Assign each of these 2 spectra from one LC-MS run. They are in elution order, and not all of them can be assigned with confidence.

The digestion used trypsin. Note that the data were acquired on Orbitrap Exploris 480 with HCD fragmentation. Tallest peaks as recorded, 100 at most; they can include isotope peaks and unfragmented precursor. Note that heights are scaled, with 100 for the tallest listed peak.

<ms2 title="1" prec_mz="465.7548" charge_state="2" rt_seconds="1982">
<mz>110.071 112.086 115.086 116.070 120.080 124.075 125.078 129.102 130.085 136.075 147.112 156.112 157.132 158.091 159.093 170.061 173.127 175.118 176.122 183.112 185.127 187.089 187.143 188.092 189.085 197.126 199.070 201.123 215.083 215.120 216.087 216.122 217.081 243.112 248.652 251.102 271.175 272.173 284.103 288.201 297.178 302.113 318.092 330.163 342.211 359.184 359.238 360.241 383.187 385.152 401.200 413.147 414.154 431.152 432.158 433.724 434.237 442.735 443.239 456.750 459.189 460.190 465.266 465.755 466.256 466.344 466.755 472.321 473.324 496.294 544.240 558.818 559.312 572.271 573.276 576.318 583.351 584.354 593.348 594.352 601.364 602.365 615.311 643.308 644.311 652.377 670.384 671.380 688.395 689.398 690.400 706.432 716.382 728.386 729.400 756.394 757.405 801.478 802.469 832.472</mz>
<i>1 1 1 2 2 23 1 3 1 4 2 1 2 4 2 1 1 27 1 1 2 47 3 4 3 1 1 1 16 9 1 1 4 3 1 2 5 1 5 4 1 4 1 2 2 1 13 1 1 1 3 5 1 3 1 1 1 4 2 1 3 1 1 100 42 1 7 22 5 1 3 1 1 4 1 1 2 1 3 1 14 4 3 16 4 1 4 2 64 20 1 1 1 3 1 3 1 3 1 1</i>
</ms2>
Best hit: none found

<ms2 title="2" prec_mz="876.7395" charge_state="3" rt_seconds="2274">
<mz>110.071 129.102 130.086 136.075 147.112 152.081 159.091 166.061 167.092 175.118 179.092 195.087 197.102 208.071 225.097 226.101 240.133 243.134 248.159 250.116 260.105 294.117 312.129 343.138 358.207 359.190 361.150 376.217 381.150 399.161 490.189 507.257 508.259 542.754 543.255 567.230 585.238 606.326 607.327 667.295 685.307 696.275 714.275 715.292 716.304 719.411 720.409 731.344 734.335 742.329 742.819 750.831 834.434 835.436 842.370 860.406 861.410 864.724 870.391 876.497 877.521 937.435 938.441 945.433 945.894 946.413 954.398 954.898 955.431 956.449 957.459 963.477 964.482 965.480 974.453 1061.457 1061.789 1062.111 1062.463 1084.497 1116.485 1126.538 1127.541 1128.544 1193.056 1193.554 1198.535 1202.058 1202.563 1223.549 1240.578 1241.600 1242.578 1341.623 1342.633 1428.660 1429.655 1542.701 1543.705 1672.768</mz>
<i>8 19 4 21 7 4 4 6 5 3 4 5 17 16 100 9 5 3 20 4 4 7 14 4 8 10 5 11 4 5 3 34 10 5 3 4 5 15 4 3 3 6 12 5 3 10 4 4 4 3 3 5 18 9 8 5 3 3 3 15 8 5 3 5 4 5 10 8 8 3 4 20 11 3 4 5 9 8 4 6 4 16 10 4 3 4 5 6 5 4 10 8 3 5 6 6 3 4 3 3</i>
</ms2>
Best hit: SHSSWEKLENSTNYEDLVMQTK isolated at M+2
Conf.: very high, 99%
Modified residues: none; Molecular formula: C112H172N30O41S
Peak annotations:
ion	m/z
b2	225.097
y4	507.257
Imm-Y	136.075
y8	963.477
y2	248.159
y1-H2O	129.102
y7	834.434
a2	197.102
y9	1126.538
y5	606.326
b3	312.129
b6	714.275
y8 isotope	964.482
y3	376.217
y6	719.411
y10	1240.578
y3-NH3	359.190
y4 isotope	508.259
y9 isotope	1127.541
b16++	954.398
b2 isotope	226.101
y7 isotope	835.436
Imm-H	110.071
b16++ isotope	954.898
b7	842.370
y3-H2O	358.207
y1	147.112
b3-H2O	294.117
b9	1084.497
y12	1428.660
y11 isotope	1342.633
b6-H2O	696.275
b9++	542.754
y11	1341.623
b5	585.238
b13++	750.831
b4	399.161
b10	1198.535
internal SSW	361.150
internal MQ	260.105
y13	1542.701
b16-NH3++	945.894
y1-NH3	130.086
Imm-W	159.091
b5-H2O	567.230
y9 2nd isotope	1128.544
b4-H2O	381.150
y5 isotope	607.327
y6 isotope	720.409
internal SSW-H2O	343.138
y10-NH3	1223.549
internal LE	243.134
y8 2nd isotope	965.480
b13-NH3++	742.329
b12-NH3++	685.307
y13 isotope	1543.705
y12 isotope	1429.655
parent-NH3+++	870.391
b9++ isotope	543.255
internal SSWE	490.189